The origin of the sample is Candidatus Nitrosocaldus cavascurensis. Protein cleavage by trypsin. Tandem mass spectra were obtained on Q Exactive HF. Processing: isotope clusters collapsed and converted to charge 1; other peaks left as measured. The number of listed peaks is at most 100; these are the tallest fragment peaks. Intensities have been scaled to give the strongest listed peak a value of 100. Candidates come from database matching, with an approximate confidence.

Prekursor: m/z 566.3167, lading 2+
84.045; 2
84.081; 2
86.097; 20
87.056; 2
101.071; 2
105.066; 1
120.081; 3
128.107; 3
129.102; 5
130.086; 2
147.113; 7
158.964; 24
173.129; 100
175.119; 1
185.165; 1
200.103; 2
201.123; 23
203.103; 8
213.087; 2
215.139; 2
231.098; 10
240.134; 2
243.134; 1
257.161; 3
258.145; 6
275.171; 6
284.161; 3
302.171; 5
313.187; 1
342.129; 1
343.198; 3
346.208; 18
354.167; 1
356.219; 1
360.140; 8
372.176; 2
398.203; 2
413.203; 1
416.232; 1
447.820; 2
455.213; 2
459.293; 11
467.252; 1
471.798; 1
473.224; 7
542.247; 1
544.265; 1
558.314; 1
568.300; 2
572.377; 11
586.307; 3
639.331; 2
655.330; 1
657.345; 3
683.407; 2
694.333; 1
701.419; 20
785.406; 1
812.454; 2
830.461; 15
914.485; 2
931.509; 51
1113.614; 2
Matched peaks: {"147.113": "y1", "275.171": "y2", "346.208": "y3", "459.293": "y4", "572.377": "y5", "701.419": "y6", "830.461": "y7", "931.509": "y8", "201.123": "b2", "302.171": "b3", "129.102": "y1-H2O", "130.086": "y1-NH3", "257.161": "y2-H2O", "258.145": "y2-NH3", "683.407": "y6-H2O", "812.454": "y7-H2O", "914.485": "y8-NH3", "284.161": "b3-H2O", "413.203": "b4-H2O", "542.247": "b5-H2O", "655.330": "b6-H2O", "173.129": "a2", "200.103": "int. AQ", "203.103": "int. TE-CO", "213.087": "int. TE-H2O", "215.139": "int. IT", "231.098": "int. TE", "243.134": "int. EL", "313.187": "int. LAQ", "342.129": "int. TEE-H2O", "354.167": "int. EEL-H2O", "356.219": "int. ELL", "360.140": "int. TEE", "372.176": "int. EEL", "473.224": "int. ITEE", "84.045": "E-H2O immonium", "84.081": "K-NH3 immonium", "86.097": "L/I immonium", "101.071": "Q immonium"}
Call: SITEELLAQK, 0.99
PTMs: none
Monoisotopic mass: 1130.6183 Da
Intensity explained: 84%
Bonds covered: 8 of 9
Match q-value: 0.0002
Protein's organism: Candidatus Nitrosocaldus
Precursor neutral mass: 1130.619 Da